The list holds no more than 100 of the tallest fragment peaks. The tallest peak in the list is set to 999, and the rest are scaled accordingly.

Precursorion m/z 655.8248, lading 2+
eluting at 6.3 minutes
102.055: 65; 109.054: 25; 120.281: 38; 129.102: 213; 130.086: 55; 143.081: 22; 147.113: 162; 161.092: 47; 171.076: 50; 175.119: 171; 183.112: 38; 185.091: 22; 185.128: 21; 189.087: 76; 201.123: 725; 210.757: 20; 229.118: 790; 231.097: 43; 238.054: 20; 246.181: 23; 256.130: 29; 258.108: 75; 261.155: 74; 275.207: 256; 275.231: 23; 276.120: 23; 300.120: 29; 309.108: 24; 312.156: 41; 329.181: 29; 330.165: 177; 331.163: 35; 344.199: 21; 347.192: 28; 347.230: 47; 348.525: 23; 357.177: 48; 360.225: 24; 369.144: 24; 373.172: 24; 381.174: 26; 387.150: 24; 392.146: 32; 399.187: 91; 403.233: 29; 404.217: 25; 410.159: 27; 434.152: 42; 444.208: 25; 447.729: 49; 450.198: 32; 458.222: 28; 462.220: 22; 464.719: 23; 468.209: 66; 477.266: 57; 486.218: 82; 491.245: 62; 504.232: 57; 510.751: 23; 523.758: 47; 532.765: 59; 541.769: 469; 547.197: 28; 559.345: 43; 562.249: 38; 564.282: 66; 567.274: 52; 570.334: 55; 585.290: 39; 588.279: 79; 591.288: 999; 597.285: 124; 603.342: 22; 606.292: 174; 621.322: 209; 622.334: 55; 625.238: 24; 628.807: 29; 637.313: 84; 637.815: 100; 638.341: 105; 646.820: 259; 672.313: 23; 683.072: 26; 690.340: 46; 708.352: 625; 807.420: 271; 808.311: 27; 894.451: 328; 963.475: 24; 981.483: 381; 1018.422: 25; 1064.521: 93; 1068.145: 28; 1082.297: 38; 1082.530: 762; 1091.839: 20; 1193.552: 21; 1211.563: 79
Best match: VETSSVSGSSDKK (almost certain, 99%)
Mods: none
Elemental formula: C52H91N15O24
Theoretical neutral mass: 1309.6361 Da
Share of listed intensity explained: 69%
Residues the ladder does not order: G8-S9, S10-D11
Peaks accounted for: 102.06: immonium E; 129.10: y1-H2O; 130.09: y1-NH3; 147.11: y1; 161.09: internal TS-CO; 171.08: internal TS-H2O; 189.09: internal TS; 201.12: a2; 229.12: b2; 231.10: internal ET; 258.11: internal TSS-H2O; 275.21: y2; 276.12: internal TSS; 312.16: b3-H2O; 330.17: b3; 331.16: internal SDK; 399.19: b4-H2O; 404.22: y8++; 447.73: y9++; 477.27: y4; 486.22: b5-H2O; 491.25: y10++; 504.23: b5; 532.77: y11-H2O++; 541.77: y11++; 585.29: b6-H2O; 597.29: y12-H2O++; 606.29: y12++; 621.32: y6; 646.82: precursor-H2O++; 672.31: b7-H2O; 708.35: y7; 807.42: y8; 894.45: y9; 963.48: y10-H2O; 981.48: y10; 1018.42: b11-H2O; 1064.52: y11-H2O; 1082.53: y11; 1193.55: y12-H2O; 1211.56: y12

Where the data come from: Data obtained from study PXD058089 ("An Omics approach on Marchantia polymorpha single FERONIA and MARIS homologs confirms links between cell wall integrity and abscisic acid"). The sample is from Marchantia polymorpha. Proteolysis: trypsin. Acquisition details: instrument Q Exactive Plus, fragmentation HCD.